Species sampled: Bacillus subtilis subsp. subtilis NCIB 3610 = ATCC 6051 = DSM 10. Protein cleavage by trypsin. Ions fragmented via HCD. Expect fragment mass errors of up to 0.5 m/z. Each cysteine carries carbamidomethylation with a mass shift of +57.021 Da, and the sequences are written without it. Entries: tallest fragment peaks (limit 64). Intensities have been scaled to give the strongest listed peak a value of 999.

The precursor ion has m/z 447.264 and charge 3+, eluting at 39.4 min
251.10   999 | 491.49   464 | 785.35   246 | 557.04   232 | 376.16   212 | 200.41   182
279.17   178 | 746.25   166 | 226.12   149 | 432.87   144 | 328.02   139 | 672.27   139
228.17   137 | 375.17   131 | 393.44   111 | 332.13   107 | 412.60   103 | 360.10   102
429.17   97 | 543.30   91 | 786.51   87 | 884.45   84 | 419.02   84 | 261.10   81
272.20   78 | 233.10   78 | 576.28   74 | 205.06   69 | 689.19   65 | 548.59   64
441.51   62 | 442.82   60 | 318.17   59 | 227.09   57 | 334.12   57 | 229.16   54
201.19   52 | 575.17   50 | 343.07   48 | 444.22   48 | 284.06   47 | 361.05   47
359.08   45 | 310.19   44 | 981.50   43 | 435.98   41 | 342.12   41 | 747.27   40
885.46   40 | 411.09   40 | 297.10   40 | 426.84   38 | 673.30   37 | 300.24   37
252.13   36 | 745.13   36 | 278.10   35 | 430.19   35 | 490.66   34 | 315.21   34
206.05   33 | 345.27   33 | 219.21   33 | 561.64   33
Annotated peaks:
m/z 444.22: y3
m/z 543.30: y4
m/z 672.27: y5
m/z 785.35: y6
m/z 393.44: y6++
m/z 884.45: y7
m/z 442.82: y7++
m/z 981.50: y8
m/z 491.49: y8++
m/z 557.04: y9++
m/z 359.08: b3
m/z 278.10: b5++
m/z 228.17: b2 or y2-H2O
m/z 673.30: y5 iso1
m/z 786.51: y6 iso1
m/z 885.46: y7 iso1
Ranked matches:
1. NIMPVLEVK(+70.04)AR - 60%
Neutral mass: 1338.770 Da